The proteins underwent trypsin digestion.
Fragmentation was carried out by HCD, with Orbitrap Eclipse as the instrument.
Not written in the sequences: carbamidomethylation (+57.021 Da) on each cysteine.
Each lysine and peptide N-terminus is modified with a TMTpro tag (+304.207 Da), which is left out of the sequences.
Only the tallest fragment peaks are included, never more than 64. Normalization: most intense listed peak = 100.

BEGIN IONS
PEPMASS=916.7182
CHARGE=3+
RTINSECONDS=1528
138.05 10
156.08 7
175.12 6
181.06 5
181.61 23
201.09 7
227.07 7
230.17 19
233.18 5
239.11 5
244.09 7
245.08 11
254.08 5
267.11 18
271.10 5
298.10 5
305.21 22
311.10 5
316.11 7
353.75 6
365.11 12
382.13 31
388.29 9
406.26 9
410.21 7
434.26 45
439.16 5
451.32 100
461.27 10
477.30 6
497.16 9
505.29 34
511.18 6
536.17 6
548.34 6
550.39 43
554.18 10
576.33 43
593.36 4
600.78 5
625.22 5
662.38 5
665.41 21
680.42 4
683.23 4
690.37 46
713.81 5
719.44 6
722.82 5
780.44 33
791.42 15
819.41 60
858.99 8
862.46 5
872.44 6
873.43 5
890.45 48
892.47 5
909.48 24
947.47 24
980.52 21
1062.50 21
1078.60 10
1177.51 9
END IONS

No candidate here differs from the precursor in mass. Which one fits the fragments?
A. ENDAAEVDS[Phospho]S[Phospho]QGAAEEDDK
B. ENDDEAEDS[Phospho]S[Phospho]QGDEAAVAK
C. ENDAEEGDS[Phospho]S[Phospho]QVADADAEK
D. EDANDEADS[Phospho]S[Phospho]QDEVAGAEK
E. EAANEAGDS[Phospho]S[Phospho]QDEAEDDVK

Pick E, EAANEAGDS[Phospho]S[Phospho]QDEAEDDVK.

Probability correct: 99%
Interpreted peaks: {"201.09": "internal EA", "227.07": "internal DE-18", "244.09": "internal NE", "245.08": "internal DE", "298.10": "internal DEA-18", "305.21": "cleaved tag", "316.11": "internal DEA", "406.26": "a1", "434.26": "b1", "451.32": "y1", "477.30": "a2", "505.29": "b2", "548.34": "a3", "550.39": "y2", "576.33": "b3", "662.38": "a4", "665.41": "y3", "690.37": "b4", "780.44": "y4", "791.42": "a5", "819.41": "b5", "862.46": "a6", "872.44": "b6-18", "873.43": "b6-17", "890.45": "b6", "909.48": "y5", "947.47": "b7", "980.52": "y6", "1062.50": "b8"}